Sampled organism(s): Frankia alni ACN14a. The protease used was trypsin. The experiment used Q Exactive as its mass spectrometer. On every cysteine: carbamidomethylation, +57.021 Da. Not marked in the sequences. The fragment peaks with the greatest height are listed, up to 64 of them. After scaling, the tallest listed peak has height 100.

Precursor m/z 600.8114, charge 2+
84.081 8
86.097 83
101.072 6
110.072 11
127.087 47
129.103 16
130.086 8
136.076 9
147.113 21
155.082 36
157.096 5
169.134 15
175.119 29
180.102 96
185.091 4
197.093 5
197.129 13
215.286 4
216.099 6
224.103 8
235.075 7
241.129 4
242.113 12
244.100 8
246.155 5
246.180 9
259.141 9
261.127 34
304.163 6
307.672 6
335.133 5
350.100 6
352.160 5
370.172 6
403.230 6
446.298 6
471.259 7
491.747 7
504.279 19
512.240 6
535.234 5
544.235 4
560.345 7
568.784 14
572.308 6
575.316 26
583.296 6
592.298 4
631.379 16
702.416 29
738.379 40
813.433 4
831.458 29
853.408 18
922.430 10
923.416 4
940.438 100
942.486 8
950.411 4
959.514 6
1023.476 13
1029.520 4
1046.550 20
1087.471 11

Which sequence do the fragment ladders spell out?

The 2+ precursor at m/z 600.8114 corresponds to a neutral mass of 1199.608 Da.

y ions, from the C-terminus, starting at water plus a proton (19.018):
y1 147.113: +128.095 = K
y2 246.180: +99.067 = V
y4 446.298: +200.118 = maybe L/I + S, or T + V; order not shown
y5 560.345: +114.047 = N
y6 631.379: +71.034 = A
y7 702.416: +71.037 = A
y8 831.458: +129.042 = E
y9 959.514: +128.056 = Q
y10 1046.550: +87.036 = S
Last y ion to whole peptide (MH+): 154.07 = maybe G + P; order not shown

b ladder from the N-terminus, baseline proton = 1.007:
b2 155.082: +154.075 = maybe G + P; order not shown
b3 242.113: +87.031 = S
b4 370.172: +128.059 = Q

These singly charged ions give only part of the sequence: <gap 154.075>SQEAAN<gap 200.118>VK.

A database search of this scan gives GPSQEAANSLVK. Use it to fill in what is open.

154.075: GP, 154.074 by calculation
200.118: SL, 200.116 by calculation
Whole peptide: calculated 1199.615 Da, measured 1199.608.

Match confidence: fairly confident
Fragment annotation:
- imm K-17, 84.081
- imm L/I, 86.097
- imm Q, 101.072
- a2, 127.087
- y1-18, 129.103
- y1-17, 130.086
- y1, 147.113
- b2, 155.082
- b3-18, 224.103
- b3, 242.113
- y2, 246.180
- b4-18, 352.160
- b4, 370.172
- y4, 446.298
- y9-18^2+, 471.259
- y5, 560.345
- y11^2+, 572.308
- prec-17^2+, 592.298
- y6, 631.379
- y7, 702.416
- y8, 831.458
- y9-17, 942.486
- y9, 959.514
- y10-17, 1029.520
- y10, 1046.550
Looks chimeric with: IM[Oxidation]SDYATVER/2 at m/z 600.78, with y1 175.119, b2 261.127, y2 304.163, y3 403.230, y4 504.279, y5 575.316, y6 738.379, y7 853.408, y8 940.438, y9 1087.471